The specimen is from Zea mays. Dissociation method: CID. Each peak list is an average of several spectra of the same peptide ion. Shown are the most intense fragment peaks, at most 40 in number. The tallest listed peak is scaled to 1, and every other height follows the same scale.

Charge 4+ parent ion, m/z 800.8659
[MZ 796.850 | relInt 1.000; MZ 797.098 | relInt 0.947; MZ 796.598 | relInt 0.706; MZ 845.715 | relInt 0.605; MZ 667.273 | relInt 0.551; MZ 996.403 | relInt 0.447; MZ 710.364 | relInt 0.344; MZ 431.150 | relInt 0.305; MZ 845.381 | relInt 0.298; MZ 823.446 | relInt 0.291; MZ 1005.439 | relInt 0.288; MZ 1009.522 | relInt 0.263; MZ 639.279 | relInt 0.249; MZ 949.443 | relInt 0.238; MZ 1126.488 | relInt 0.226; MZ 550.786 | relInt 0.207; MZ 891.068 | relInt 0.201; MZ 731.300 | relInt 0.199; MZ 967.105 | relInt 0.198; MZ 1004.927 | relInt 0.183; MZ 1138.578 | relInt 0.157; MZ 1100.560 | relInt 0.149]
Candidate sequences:
1. WDEVHPGKPFDGDDAEHMQWIYSEALK (90%)
PTMs: none | Elemental formula: C145H202N36O45S | Share of listed intensity explained: 86% | Backbone bonds with an ion: 9 of 26 | Order taken from the database: P6-K8, P9-Q19, Y22-K27
Peaks accounted for: 710.364 is y(6), 823.446 is y(7), 1009.522 is y(8), 1126.488 is y(19) 2+, 845.381 is y(22) 3+, 891.068 is y(23) 3+, 967.105 is y(25) 3+, 1005.439 is y(26) 3+, 431.150 is b(3), 667.273 is b(5), 949.443 is b(8), 731.300 is b(19) 3+, 639.279 is a(5), 796.598 is precursor-NH3 4+, 796.850 is precursor-NH3 4+ isotope, 797.098 is precursor-NH3 4+ 2nd isotope, 845.715 is y(22) 3+ isotope